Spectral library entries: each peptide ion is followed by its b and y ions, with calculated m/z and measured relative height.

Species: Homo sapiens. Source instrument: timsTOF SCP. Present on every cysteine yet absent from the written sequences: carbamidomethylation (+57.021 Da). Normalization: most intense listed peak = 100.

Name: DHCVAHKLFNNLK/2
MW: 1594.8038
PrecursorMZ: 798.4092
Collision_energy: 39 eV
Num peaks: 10
253.093 68 b2
374.240 72 y3
413.124 100 b3
488.283 14 y4
512.192 68 b4
583.229 46 b5
635.351 59 y5
848.383 53 b7
876.530 32 y7
1013.589 65 y8

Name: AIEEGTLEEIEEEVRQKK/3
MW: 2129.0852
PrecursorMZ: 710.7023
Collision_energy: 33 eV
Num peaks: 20
275.208 33 y2
314.171 45 b3
443.214 43 b4
500.235 33 b5
523.285 53 y8 2+
559.367 37 y4
579.828 50 y9 2+
644.349 50 y10 2+
658.436 37 y5
708.870 87 y11 2+
765.412 39 y12 2+
787.478 34 y6
815.936 20 y13 2+
843.409 20 b8
844.447 61 y14 2+
908.968 100 y15 2+
916.521 25 y7
973.489 98 y16 2+
1045.564 31 y8
1416.733 23 y11

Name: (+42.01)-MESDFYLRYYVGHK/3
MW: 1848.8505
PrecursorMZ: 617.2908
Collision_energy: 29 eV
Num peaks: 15
303.101 90 b2
341.193 41 y3
390.133 92 b3
440.262 62 y4
461.748 90 y7 2+
518.290 100 y8 2+
599.822 74 y9 2+
603.325 44 y5
652.228 49 b5
673.356 66 y10 2+
730.870 73 y11 2+
774.386 88 y12 2+
838.907 37 y13 2+
922.489 62 y7
1460.732 32 y11

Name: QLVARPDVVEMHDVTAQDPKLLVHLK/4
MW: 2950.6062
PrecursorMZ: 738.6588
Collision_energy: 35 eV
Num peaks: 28
260.197 55 y2
397.256 29 y3
412.255 22 b4
474.324 100 y8 2+
496.324 35 y4
531.837 24 y9 2+
554.311 42 b10 2+
568.357 14 b5
595.866 6 y10 2+
609.408 16 y5
688.361 23 b12 2+
722.492 68 y6
745.875 46 b13 2+
780.436 48 b7
788.956 73 y14 2+
795.409 44 b14 2+
850.587 29 y7
857.486 61 y15 2+
879.505 24 b8
881.451 45 b16 2+
923.006 50 y16 2+
945.481 48 b17 2+
947.640 44 y8
978.573 42 b9
1002.994 44 b18 2+
1062.667 17 y9
1107.616 15 b10
1115.568 33 b20 2+

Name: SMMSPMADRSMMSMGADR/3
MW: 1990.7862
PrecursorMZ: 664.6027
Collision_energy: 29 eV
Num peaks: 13
219.080 100 b2
350.120 29 b3
418.204 34 y4
437.152 32 b4
571.249 48 y10 2+
613.245 72 b11 2+
636.277 26 y6
664.281 26 y12 2+
729.801 31 y13 2+
778.328 62 y14 2+
821.844 51 y15 2+
887.364 26 y16 2+
985.390 48 y9

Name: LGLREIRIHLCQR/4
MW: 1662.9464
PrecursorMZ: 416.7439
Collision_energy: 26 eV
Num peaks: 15
285.174 41 b5 2+
303.178 69 y2
357.179 100 y5 2+
419.767 27 b7 2+
440.298 36 b4
463.208 96 y3
476.309 15 b8 2+
544.838 84 b9 2+
548.314 71 y8 2+
569.341 16 b5
576.292 24 y4
612.835 50 y9 2+
713.351 31 y5
826.435 23 y6
838.526 14 b7

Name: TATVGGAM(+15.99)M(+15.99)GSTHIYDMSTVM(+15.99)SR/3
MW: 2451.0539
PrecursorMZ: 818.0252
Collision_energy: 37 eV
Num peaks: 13
274.140 100 b3
373.208 56 b4
430.230 58 b5
508.255 89 y4
558.288 9 b7
609.302 34 y5
609.778 60 y10 2+
696.334 40 y6
728.832 93 y12 2+
947.894 22 y16 2+
1011.923 61 y18 2+
1040.434 50 y19 2+
1105.465 9 y9

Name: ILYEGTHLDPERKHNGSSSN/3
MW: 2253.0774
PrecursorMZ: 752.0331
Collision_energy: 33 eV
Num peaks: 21
227.175 43 b2
390.239 69 b3
451.178 74 y5
519.281 60 b4
565.221 31 y6
606.789 60 y11 2+
702.280 20 y7
720.845 94 y13 2+
789.374 41 y14 2+
814.409 26 b7
830.375 47 y8
839.898 90 y15 2+
845.439 70 b14 2+
868.409 39 y16 2+
902.460 100 b15 2+
927.493 11 b8
932.930 78 y17 2+
1014.462 66 y18 2+
1042.520 35 b9
1071.004 73 y19 2+
1212.572 30 y11

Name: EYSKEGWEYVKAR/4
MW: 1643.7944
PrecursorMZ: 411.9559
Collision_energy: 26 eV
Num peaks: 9
246.156 70 y2
318.695 66 y5 2+
374.251 91 y3
473.319 100 y4
636.383 51 y5
637.283 31 b5
765.425 80 y6
880.384 34 b7
1008.526 54 y8